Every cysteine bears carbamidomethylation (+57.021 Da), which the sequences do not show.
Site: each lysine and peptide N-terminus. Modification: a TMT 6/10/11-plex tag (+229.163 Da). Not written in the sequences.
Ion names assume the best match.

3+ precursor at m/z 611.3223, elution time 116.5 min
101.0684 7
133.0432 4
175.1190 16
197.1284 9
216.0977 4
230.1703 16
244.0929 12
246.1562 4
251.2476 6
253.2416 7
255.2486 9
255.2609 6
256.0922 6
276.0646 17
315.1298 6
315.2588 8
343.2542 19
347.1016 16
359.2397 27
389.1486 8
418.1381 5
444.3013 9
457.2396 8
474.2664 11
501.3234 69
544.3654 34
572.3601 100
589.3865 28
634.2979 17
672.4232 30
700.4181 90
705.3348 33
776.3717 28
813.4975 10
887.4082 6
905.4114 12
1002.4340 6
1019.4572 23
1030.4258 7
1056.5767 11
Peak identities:
| m/z | ion |
|---|---|
| 175.1190 | y1 +R |
| 246.1562 | y2 +A |
| 359.2397 | y3 +L |
| 474.2664 | y4 +D |
| 634.2979 | y5 +C |
| 705.3348 | y6 +A |
| 776.3717 | y7 +A |
| 905.4114 | y8 +E |
| 1019.4572 | y9 +N |
| 343.2542 | b1 +L |
| 444.3013 | b2 +T |
| 501.3234 | b3 +G |
| 572.3601 | b4 +A |
| 700.4181 | b5 +Q |
| 813.4975 | b6 +I |
| 457.2396 | y4-NH3 |
| 887.4082 | y8-H2O |
| 1002.4340 | y9-NH3 |
| 315.2588 | a1 |
| 544.3654 | a4 |
| 672.4232 | a5 |
| 216.0977 | int NE-CO |
| 244.0929 | int NE |
| 276.0646 | int CD |
| 315.1298 | int NEA |
| 347.1016 | int ACD |
| 389.1486 | int CDL |
| 418.1381 | int AACD |
| 133.0432 | imm(C(cam)) |
| 230.1703 | intact tag |
Putative peptide: LTGAQINEAACDLAR
Probability: 99%
Modifications: only the fixed ones | Precursor mass error: -0.6 ppm | Bonds covered: 14 of 14 | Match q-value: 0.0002 | Measured neutral mass: 1830.945 Da | Order not shown by the fragments: none

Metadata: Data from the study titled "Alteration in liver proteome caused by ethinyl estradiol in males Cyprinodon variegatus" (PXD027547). Sample source (organism): Cyprinodon variegatus. Sample details: run type: fraction series; material: liver; sex: male; TMT mix: 5 ethinyl estradiol 100 ng/L pools and 5 solvent control (DMSO) pools; time: 7 days exposure. Digestion protease: trypsin. Data were collected on LTQ Orbitrap Elite.